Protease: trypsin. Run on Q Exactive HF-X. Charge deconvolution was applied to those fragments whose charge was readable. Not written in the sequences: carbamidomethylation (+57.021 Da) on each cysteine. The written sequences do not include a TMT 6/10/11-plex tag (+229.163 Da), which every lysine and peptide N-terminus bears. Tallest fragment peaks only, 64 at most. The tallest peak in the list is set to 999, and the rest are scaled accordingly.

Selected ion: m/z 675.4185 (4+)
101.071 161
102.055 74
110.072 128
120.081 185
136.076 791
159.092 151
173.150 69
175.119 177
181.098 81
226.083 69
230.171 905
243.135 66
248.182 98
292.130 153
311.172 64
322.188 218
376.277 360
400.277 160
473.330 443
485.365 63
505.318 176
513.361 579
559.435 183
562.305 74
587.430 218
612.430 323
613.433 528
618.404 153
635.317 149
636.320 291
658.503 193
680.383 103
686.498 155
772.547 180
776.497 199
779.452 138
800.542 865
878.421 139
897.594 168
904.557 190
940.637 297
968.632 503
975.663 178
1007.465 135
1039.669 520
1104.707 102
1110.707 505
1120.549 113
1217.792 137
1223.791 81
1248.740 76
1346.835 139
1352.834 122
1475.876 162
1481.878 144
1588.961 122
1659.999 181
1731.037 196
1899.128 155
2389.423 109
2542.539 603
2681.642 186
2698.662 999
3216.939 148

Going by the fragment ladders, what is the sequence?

The precursor, m/z 675.4185 with charge state 4+, has neutral mass 2697.645 Da.

y ions, from the C-terminus, starting at water plus a proton (19.018):
y1 376.277: +357.259 = K(+229.16)
y2 505.318: +129.041 = E
y3 618.404: +113.086 = L/I
y4 975.663: +357.259 = K(+229.16)
y5 1104.707: +129.044 = E
y6 1217.792: +113.085 = L/I
y7 1346.835: +129.043 = E
y8 1475.876: +129.041 = E
y9 1588.961: +113.085 = L/I
y10 1659.999: +71.038 = A
y11 1731.037: +71.038 = A
y13 1899.128: +168.091 = tentatively A + P, order unknown
Spacing between the final y ion and MH+: 799.52 = an open gap

With a proton (1.007) as the starting point, the b ladder from the N-terminus reads:
b1 587.430: +586.423 = K(+229.16) with the terminal +229.16
b2 686.498: +99.068 = V
b3 800.542: +114.044 = N
b4 897.594: +97.052 = P
b5 968.632: +71.038 = A
b6 1039.669: +71.037 = A
b7 1110.707: +71.038 = A
b8 1223.791: +113.084 = L/I
b9 1352.834: +129.043 = E
b10 1481.878: +129.044 = E

So the match is KVNPAAALEELEKIEK, and its mass works out to 2697.645 Da. Caveat: nothing in these steps tells L from I.

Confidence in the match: 99%
Marked peaks: 376.277: y1 +K; 505.318: y2 +E; 618.404: y3 +I; 975.663: y4 +K; 1104.707: y5 +E; 1217.792: y6 +L; 1346.835: y7 +E; 1475.876: y8 +E; 1588.961: y9 +L; 1659.999: y10 +A; 1731.037: y11 +A; 1899.128: y13 +PA; 587.430: b1 +K; 686.498: b2 +V; 800.542: b3 +N; 897.594: b4 +P; 968.632: b5 +A; 1039.669: b6 +A; 1110.707: b7 +A; 1223.791: b8 +L; 1352.834: b9 +E; 1481.878: b10 +E; 559.435: a1; 658.503: a2; 772.547: a3; 940.637: a5; 2698.662: parent; 311.172: VNP internal; 102.055: immonium E; 230.171: tag ion